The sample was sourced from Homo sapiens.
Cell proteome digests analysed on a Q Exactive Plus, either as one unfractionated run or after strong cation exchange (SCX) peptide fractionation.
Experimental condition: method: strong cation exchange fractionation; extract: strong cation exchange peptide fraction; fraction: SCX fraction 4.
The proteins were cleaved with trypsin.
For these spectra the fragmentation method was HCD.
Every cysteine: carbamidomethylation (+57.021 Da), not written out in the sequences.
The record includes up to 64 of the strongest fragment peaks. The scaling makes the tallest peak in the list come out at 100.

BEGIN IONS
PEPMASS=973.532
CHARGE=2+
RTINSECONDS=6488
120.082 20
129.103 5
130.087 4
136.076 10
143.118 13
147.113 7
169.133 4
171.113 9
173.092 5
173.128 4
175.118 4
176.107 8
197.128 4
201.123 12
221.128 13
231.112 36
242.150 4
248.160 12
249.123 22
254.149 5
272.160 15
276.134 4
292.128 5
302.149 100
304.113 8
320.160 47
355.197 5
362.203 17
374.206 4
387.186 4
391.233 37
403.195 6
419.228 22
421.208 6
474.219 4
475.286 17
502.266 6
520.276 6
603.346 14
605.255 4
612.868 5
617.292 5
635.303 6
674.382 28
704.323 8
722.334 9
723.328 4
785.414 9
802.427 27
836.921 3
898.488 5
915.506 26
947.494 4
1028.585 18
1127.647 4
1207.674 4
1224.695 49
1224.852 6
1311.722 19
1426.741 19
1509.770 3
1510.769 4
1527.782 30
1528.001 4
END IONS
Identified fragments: {"y1": 147.113, "y2": 248.160, "y3": 362.203, "y4": 475.286, "y5": 603.346, "y6": 674.382, "y11^2": 612.868, "b2": 249.123, "b3": 320.160, "b4": 419.228, "b5": 520.276, "b6": 635.303, "b7": 722.334, "y1-H2O": 129.103, "y1-NH3": 130.087, "y7-NH3": 785.414, "b2-H2O": 231.112, "b3-H2O": 302.149, "b5-H2O": 502.266, "b6-H2O": 617.292, "b7-H2O": 704.323, "a2": 221.128, "a4": 391.233, "internal AV-CO": 143.118, "internal PV-CO": 169.133, "internal AV": 171.113, "internal TA": 173.092, "internal VT-CO": 173.128, "internal PV": 197.128, "internal VT": 201.123, "internal LQ": 242.150, "internal TAV-H2O": 254.149, "internal TAV": 272.160, "internal TDS": 304.113, "internal AVTD": 387.186, "F immonium": 120.082}
Proposed peptides:
1. FTAVTDSPVLLQAQLNTK | very high
Mods: none | Chemical formula: C87H144N22O28 | Monoisotopic mass: 1945.0520 Da | Intensity explained: 65% | Bond coverage: 12 of 17 | Protein match: Nebulin (NEB, P20929) | Position in protein: 749-766 | Species: Homo sapiens | Residues whose order the peaks leave open: F1-T2, P8-Q12